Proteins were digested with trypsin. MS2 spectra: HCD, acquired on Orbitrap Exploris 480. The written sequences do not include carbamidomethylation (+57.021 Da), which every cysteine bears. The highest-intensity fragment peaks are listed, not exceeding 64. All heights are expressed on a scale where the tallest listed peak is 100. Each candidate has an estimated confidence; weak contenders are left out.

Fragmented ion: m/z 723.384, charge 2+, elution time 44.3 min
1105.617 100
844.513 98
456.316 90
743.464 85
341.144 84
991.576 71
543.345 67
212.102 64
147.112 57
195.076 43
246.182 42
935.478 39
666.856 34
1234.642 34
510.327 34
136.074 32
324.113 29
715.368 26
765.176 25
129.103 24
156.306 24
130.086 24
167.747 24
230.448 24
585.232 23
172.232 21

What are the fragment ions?
y1 = 147.112; y2 = 246.182; y4 = 456.316; y5 = 543.345; y7 = 743.464; y8 = 844.513; y9 = 991.576; y10 = 1105.617; b2 = 212.102; b3 = 341.144; y1-H2O = 129.103; y1-NH3 = 130.086; b2-NH3 = 195.076; b3-NH3 = 324.113; b5-NH3 = 585.232

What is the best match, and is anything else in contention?
NPENFTSLSPIVK (99%)